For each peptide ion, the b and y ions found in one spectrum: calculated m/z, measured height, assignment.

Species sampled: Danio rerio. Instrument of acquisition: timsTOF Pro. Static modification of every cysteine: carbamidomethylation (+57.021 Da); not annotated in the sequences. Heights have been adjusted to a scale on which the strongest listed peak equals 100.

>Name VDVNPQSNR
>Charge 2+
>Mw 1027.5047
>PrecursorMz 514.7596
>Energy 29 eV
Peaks
215.103: 13 <b2>;
289.162: 26 <y2>;
314.171: 3 <b3>;
376.194: 25 <y3>;
428.214: 11 <b4>;
504.252: 16 <y4>;
525.267: 21 <b5>;
601.305: 100 <y5>;
653.325: 8 <b6>;
715.348: 29 <y6>;
814.417: 10 <y7>;
929.444: 5 <y8>
END

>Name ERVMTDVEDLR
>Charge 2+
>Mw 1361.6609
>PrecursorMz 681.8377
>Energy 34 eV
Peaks
286.151: 12 <b2>;
288.203: 100 <y2>;
385.219: 8 <b3>;
403.230: 21 <y3>;
516.260: 6 <b4>;
532.273: 11 <y4>;
617.308: 14 <b5>;
631.341: 27 <y5>;
732.334: 9 <b6>;
746.368: 6 <y6>;
831.403: 6 <b7>;
847.416: 23 <y7>;
960.445: 5 <b8>;
978.456: 4 <y8>;
1075.472: 4 <b9>;
1077.525: 11 <y9>
END

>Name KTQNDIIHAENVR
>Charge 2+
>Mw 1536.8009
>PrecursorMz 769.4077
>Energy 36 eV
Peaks
358.208: 12 <b3>;
388.230: 100 <y3>;
517.273: 66 <y4>;
587.278: 47 <b5>;
588.310: 68 <y5>;
700.362: 61 <b6>;
725.369: 71 <y6>;
813.446: 46 <b7>;
838.453: 87 <y7>;
951.537: 49 <y8>;
1021.543: 68 <b9>;
1066.564: 13 <y9>;
1150.585: 74 <b10>;
1180.607: 14 <y10>;
1308.666: 13 <y11>;
1409.713: 41 <y12>
END

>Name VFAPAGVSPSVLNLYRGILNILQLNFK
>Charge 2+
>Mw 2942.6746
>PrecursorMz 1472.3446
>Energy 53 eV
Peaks
408.224: 100 <y3>;
521.308: 19 <y4>;
543.293: 35 <b6>;
642.361: 92 <b7>;
649.367: 84 <y5>;
989.578: 15 <y8>;
1352.757: 48 <b14>
END